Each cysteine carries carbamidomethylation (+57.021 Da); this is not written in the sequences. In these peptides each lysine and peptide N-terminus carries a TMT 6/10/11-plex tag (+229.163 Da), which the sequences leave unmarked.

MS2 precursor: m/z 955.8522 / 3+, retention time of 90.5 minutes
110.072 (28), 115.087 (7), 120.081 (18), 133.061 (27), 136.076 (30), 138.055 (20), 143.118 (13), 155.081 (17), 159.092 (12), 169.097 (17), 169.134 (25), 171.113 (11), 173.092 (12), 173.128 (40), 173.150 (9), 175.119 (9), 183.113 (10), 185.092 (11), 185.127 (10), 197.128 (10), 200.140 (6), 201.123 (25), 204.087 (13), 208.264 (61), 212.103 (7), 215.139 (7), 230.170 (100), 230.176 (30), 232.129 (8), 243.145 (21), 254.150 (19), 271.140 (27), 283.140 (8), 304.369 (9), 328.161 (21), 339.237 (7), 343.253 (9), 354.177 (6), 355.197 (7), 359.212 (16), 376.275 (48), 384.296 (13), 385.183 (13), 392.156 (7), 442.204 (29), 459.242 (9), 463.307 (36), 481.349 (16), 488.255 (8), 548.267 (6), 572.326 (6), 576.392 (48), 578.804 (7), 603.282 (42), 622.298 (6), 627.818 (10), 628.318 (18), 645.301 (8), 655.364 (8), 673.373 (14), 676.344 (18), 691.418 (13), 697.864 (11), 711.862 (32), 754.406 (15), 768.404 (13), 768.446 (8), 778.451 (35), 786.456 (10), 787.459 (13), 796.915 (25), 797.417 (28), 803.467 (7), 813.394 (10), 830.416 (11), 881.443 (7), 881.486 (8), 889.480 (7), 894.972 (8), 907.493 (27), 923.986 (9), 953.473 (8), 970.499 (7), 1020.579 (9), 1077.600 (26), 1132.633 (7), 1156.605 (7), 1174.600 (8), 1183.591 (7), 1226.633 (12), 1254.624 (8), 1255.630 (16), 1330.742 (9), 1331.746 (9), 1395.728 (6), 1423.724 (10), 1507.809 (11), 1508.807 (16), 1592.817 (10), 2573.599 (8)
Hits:
1. EEDARPNAAAPALGPVGLESDLSK | 99%
Modified residues: only the fixed ones; Formula: C118[13C]8H207N31[15N]2O42; Bond coverage: 18 of 23; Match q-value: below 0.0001; From protein: Rho GTPase-activating protein 27 (ARHGAP27, Q6ZUM4); Residues: 643-666; Residues the ladder does not order: A4-R5, P6-A9, P15-V16
Labelled peaks: 230.170 [tag ion], 254.150 [int GPV], 283.140 [int PNA], 328.161 [int NAAA], 354.177 [int PNAA], 359.212 [b1+], 376.275 [y1+], 463.307 [y2+], 488.255 [b2+], 548.267 [b8-NH3++], 576.392 [y3+], 603.282 [b3+], 627.818 [b10++], 676.344 [b11++], 691.418 [y4+], 711.862 [b12++], 768.404 [b13++], 778.451 [y5+], 796.915 [b14++], 797.417 [b14++ 13C], 813.394 [b5-NH3+], 830.416 [b5+], 889.480 [y6-H2O+], 894.972 [b16++], 907.493 [y6+], 1020.579 [y7+], 1077.600 [y8+], 1183.591 [b9+], 1226.633 [a10+], 1254.624 [b10+], 1330.742 [y11+], 1331.746 [y11+ 13C], 1592.817 [b14+]

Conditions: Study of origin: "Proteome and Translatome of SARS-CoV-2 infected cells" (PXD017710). The sample material stems from Homo sapiens. Recorded for this sample: run type: fraction series; material: cells; fraction: 2. The sample was digested using trypsin. Spectra were acquired by HCD fragmentation; the instrument was Q Exactive HF.